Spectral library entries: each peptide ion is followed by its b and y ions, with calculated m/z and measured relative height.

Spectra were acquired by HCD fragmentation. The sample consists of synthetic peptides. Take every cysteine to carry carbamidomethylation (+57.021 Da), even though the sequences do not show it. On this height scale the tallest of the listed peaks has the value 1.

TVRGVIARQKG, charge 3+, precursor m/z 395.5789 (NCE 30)
201.123: 0.05 b2
204.134: 0.05 y2
207.627: 0.02 b4++
257.161: 0.09 b5++
280.169: 0.04 y5++
313.703: 0.02 b6++
332.193: 0.02 y3
336.711: 0.09 y6++
357.224: 0.04 b3
386.245: 0.02 y7++
414.246: 0.12 b4
414.756: 0.03 y8++
427.272: 0.27 b8++
488.294: 0.12 y4
491.301: 0.23 b9++
492.807: 0.13 y9++
513.314: 1.00 b5
555.349: 0.11 b10++
559.331: 0.55 y5
626.398: 0.10 b6
672.415: 0.14 y6
697.436: 0.02 b7
828.505: 0.02 y8

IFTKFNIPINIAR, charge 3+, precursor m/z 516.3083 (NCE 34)
175.119: 0.15 y1
246.156: 0.05 y2
261.160: 0.10 b2
342.214: 0.29 y6++
359.240: 0.06 y3
362.207: 0.02 b3
376.211: 0.02 b6++
473.283: 0.49 y4
490.302: 0.01 b4
586.367: 0.27 y5
593.359: 0.06 y10++
637.371: 0.03 b5
643.883: 0.04 y11++
683.420: 1.00 y6
717.417: 0.05 y12++
751.414: 0.20 b6
796.504: 0.03 y7
864.498: 0.08 b7
910.547: 0.07 y8
1057.615: 0.10 y9

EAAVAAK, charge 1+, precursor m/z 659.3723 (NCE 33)
147.113: 0.33 y1
201.087: 0.31 b2
218.150: 0.45 y2
272.124: 1.00 b3
289.187: 0.92 y3
371.193: 0.51 b4
388.255: 0.38 y4
442.230: 0.38 b5
459.293: 0.18 y5
513.267: 0.09 b6
530.330: 0.09 y6

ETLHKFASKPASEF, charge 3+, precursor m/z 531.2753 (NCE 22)
166.086: 0.90 y1
414.224: 0.10 b7++
624.822: 0.20 y11++
681.364: 0.30 y12++
713.870: 1.00 b13++
765.378: 0.10 y7

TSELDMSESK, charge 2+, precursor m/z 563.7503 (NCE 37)
147.113: 0.20 y1
189.087: 0.86 b2
234.145: 0.87 y2
318.130: 0.20 b3
363.187: 0.25 y3
405.189: 0.01 y7++
431.214: 0.02 b4
450.219: 0.77 y4
546.241: 0.03 b5
581.260: 0.77 y5
696.287: 1.00 y6
809.371: 0.81 y7
938.414: 0.44 y8
1025.446: 0.20 y9

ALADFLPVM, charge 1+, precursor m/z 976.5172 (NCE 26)
185.128: 0.04 b2
249.127: 0.02 y2
256.166: 0.02 b3
346.180: 0.94 y3
371.193: 0.17 b4
459.264: 0.22 y4
518.261: 1.00 b5
606.332: 0.02 y5
631.345: 0.94 b6
728.398: 0.07 b7
827.466: 0.09 b8

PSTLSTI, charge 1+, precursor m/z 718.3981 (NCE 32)
185.092: 0.26 b2
233.150: 0.15 y2
286.140: 1.00 b3
320.182: 0.15 y3
399.224: 0.58 b4
486.256: 0.23 b5
587.304: 0.12 b6

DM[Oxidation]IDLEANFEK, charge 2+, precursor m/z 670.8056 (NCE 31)
147.113: 0.07 y1
263.070: 1.00 b2
276.155: 0.07 y2
376.154: 0.11 b3
423.224: 0.14 y3
491.181: 0.13 b4
537.267: 0.14 y4
604.265: 0.01 b5
608.304: 0.29 y5
737.346: 0.29 y6
850.430: 0.32 y7
965.457: 0.72 y8
1078.542: 0.53 y9

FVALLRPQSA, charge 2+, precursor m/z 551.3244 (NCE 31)
177.087: 0.03 y2
247.144: 0.30 b2
318.181: 0.16 b3
402.198: 0.07 y4
558.299: 0.11 y5
671.383: 0.29 y6
700.450: 0.04 b6
784.468: 0.20 y7
855.505: 1.00 y8
925.562: 0.01 b8
954.573: 0.05 y9